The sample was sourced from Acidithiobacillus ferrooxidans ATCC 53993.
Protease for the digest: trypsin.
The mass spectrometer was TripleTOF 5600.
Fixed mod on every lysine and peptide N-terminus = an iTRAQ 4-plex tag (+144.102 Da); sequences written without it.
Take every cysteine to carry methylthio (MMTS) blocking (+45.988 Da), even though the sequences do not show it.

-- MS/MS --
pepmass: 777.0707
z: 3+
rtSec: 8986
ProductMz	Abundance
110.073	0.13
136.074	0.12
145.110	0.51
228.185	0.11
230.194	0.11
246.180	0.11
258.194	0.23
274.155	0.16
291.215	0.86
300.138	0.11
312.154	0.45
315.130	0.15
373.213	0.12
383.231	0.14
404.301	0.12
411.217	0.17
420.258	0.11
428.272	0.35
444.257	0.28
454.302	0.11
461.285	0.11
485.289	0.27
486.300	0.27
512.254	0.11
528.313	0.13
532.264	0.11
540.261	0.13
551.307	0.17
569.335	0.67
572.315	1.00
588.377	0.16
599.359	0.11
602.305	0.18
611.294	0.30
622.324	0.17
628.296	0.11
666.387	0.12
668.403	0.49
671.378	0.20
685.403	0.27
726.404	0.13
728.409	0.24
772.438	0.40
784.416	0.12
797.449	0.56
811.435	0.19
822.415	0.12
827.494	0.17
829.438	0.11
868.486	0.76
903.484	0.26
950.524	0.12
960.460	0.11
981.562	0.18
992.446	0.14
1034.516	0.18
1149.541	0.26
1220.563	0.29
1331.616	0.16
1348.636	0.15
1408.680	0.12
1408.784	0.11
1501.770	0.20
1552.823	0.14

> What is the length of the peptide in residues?
Number of residues: 19.

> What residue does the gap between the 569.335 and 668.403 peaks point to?
A gap of 99.068 fits valine (V), residue mass 99.068.

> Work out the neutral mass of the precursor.
Applying (m/z − 1.00728) × 3 yields 2328.190 Da.

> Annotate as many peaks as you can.
y_1+ +K: 291.22
y_2+ +H: 428.27
y_3+ +G: 485.29
y_4+ +S: 572.32
y_5+ +L: 685.40
y_6+ +S: 772.44
y_7+ +M: 903.48
y_8+ +M: 1034.52
y_9+ +D: 1149.54
y_10+ +A: 1220.56
y_11+ +Q: 1348.64
b_1+ +I: 258.19
b_4+ +PVD: 569.34
b_5+ +V: 668.40
b_6+ +E: 797.45
b_7+ +A: 868.49
b_8+ +I: 981.56
y_11-NH3+: 1331.62
y_14-H2O++: 822.42
a_1+: 230.19
PVD internal: 312.15
PVDV internal: 411.22
PVDVE internal: 540.26
PVDVEA internal: 611.29
Imm-H: 110.07
intact tag: 145.11

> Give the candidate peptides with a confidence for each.
IPVDVEAIQADMMSLSGHK
Assignment confidence: 99%

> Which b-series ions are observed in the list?
b1, b4, b5, b6, b7 and b8.

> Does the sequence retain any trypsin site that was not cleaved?
No.

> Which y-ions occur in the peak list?
y1, y2, y3, y4, y5, y6, y7, y8, y9, y10 and y11.